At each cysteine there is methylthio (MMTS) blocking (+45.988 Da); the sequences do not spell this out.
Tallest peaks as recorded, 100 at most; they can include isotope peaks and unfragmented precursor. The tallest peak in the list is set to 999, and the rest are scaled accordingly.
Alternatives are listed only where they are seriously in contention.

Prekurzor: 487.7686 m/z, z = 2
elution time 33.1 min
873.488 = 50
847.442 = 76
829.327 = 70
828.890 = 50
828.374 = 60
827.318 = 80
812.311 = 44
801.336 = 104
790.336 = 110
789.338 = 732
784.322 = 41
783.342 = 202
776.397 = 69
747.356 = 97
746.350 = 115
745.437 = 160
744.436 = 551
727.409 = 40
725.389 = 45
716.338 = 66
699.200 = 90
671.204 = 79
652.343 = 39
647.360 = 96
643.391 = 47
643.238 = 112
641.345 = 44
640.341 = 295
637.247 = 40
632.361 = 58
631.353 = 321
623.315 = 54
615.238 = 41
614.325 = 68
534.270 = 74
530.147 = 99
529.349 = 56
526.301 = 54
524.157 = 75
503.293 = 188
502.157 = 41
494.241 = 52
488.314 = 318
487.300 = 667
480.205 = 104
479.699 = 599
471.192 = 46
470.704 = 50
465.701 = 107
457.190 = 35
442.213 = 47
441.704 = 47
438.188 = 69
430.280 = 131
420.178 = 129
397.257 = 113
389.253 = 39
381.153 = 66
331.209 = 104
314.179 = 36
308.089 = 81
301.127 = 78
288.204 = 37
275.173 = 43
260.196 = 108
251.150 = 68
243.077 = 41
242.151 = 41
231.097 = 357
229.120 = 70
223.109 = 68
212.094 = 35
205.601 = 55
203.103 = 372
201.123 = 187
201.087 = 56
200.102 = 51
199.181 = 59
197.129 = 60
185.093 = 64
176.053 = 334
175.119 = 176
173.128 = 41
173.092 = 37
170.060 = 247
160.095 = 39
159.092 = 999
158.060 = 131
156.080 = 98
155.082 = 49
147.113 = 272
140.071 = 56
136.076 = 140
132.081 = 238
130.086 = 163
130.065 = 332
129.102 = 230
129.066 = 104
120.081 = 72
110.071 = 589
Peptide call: TELQNTLR (0.99)
Mods: none
Chemical formula: C40H71N13O15
Error: +3.5 ppm
Explained intensity: 18%
Bonds covered: 7 of 7
Source protein: Oxysterol-binding protein (Osbp, D4A9D8)
Taxon: Rattus norvegicus
Neutral mass: 973.523 Da
Fragment annotation: 175.119 -> y1 | 203.103 -> a2 | 231.097 -> b2 | 288.204 -> y2 | 389.253 -> y3 | 503.293 -> y4 | 614.325 -> y5-NH3 | 631.353 -> y5 | 632.361 -> y5 isotope | 727.409 -> y6-NH3 | 744.436 -> y6 | 745.437 -> y6 isotope | 873.488 -> y7

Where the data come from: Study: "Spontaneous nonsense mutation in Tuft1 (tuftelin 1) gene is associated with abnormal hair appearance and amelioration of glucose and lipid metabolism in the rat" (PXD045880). Sample origin: Rattus norvegicus. Liver powder solubilised in 1% SDS, reduced with TCEP, alkylated with MMTS, SP4 cleanup, Lys-C/trypsin digestion, C18 desalting; 50 cm C18 nanoLC, 120 min gradient, Orbitrap Exploris 480 DDA with FAIMS (-40/-60 V). The sample: strain: BXH6 recombinant inbred; material: liver; genotype: wild type. Digested with trypsin. Instrument: Orbitrap Exploris 480; fragmentation: HCD.